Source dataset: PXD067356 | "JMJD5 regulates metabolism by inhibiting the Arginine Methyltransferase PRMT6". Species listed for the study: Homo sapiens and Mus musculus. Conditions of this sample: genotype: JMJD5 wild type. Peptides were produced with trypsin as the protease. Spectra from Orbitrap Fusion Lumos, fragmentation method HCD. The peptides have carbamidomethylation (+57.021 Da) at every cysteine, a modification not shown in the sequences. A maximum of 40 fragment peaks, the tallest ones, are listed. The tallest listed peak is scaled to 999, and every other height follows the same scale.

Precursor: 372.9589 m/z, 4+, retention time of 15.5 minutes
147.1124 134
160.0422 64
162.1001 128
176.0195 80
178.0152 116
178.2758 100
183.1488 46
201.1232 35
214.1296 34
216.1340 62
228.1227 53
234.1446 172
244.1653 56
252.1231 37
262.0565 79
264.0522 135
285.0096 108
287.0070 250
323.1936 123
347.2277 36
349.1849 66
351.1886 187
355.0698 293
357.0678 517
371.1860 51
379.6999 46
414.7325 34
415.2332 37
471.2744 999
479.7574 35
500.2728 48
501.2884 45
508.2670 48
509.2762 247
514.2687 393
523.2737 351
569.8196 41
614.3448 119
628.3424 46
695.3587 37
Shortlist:
#1 RGHHNRLSSPISK (high)
Modifications: none
Chemical formula: C62H105N25O18
Monoisotopic mass: 1487.8069 Da
Explained intensity: 33%
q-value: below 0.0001
Protein match: BRCA1-associated RING domain protein 1 (BARD1, Q99728)
Location: 322-334
Matched peaks: {"b9-H2O++": 514.2687, "b9++": 523.2737, "b3+": 351.1886, "y2+": 234.1446, "y1+": 147.1124, "a3+": 323.1936, "b9+++": 349.1849, "y2-H2O+": 216.1340, "b6-NH3++": 371.1860, "b11++": 628.3424, "b6++": 379.6999, "y9++": 501.2884, "y10++": 569.8196, "y3+": 347.2277, "b8++": 479.7574, "b2+": 214.1296}